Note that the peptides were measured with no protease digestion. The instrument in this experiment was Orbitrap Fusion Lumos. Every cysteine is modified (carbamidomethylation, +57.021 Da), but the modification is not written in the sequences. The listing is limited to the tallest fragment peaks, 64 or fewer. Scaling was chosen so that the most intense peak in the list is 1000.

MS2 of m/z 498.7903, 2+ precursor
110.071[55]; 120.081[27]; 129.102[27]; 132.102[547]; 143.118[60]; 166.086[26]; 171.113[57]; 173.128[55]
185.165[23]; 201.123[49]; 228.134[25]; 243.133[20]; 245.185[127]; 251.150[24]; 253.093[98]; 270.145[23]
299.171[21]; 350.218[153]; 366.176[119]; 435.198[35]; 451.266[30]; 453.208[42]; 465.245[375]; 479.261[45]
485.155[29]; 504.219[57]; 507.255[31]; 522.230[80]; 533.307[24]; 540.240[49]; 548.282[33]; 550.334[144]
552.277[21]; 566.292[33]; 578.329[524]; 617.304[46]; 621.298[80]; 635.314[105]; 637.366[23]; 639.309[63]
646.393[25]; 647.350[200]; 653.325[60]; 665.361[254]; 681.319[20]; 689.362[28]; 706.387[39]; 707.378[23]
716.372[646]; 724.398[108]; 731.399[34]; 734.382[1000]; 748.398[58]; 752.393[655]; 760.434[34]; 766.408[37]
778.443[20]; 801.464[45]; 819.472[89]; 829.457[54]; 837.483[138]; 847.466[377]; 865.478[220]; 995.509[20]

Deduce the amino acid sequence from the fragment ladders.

Precursor m/z 498.7903, charge 2+, neutral mass 995.566 Da.

Start at 1.007 (a proton) and follow the b series from the N-terminus:
b? 350.218: +349.211 = unidentified residues
b? 465.245: +115.027 = D
b? 578.329: +113.084 = L/I
b? 665.361: +87.032 = S
b? 752.393: +87.032 = S
b? 865.478: +113.085 = L/I
Delta mass, final b ion to full peptide (MH+ minus water): 113.08 = L/I

So far the sequence reads [349.211 Da]DLSSLL, with masses in place of the unread parts. L stands for leucine or isoleucine, which have the same mass.

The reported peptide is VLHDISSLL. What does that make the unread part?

VLH accounts for the 349.211 gap (calc. 349.211).
Total: 995.565 Da calculated, 995.566 Da from the precursor.

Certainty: 0.99
Peak annotations: y1+ (132.10); y2+ (245.19); b3+ (350.22); b4+ (465.25); b5+ (578.33); b6+ (665.36); b7+ (752.39); b8+ (865.48); y7-H2O+ (766.41); b7-H2O+ (734.38); b8-H2O+ (847.47); a2+ (185.17); a5+ (550.33); a6+ (637.37); a7+ (724.40); a8+ (837.48); internal IS-CO (173.13); internal IS (201.12); internal LH (251.15); internal HD (253.09); internal LHD (366.18); internal HDIS (453.21); internal LHDI (479.26); imm(H) (110.07)